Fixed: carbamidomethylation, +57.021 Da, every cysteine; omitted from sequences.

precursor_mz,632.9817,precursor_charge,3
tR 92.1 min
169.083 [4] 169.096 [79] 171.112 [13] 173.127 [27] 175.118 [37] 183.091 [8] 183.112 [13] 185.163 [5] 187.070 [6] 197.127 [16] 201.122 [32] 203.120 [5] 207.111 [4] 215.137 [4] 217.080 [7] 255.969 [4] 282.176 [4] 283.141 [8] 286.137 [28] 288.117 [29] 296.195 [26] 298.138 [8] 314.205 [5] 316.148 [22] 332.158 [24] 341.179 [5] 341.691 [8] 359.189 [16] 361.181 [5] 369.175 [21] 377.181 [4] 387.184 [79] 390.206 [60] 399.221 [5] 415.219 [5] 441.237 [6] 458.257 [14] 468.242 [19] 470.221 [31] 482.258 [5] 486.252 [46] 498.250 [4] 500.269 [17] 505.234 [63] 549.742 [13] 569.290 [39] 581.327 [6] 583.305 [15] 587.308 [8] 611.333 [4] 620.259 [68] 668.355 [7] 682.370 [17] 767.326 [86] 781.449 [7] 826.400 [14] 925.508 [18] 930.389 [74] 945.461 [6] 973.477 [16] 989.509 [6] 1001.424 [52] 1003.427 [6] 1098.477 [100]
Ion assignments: 175.118 is y1+, 390.206 is y3+, 505.234 is y4+, 620.259 is y5+, 767.326 is y6+, 930.389 is y7+, 1001.424 is y8+, 1098.477 is y9+, 549.742 is y9++, 201.122 is b2+, 500.269 is b5+, 183.112 is b2-H2O+, 482.258 is b5-H2O+, 581.327 is b6-H2O+, 682.370 is b7-H2O+, 173.127 is a2+, 169.096 is int. PA, 171.112 is int. AV, 197.127 is int. VP, 332.158 is int. PAY, 399.221 is int. EAVV
Rank 1: VTEAVVTVPAYFDDSQR
Match confidence: firm
Elemental formula: C84H129N21O29 | Calculated mass: 1895.9265 Da | Precursor mass error: -1.7 ppm | Explained intensity: 58% | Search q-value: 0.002 | Residues the ladder does not order: V1-T2, E3-V5, V6-V8, S15-Q16

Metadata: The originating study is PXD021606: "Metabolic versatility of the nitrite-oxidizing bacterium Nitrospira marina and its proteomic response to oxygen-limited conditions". Sample species: Nitrospira marina Nb-295. Peptides were produced with trypsin as the protease. The instrument used was Q Exactive.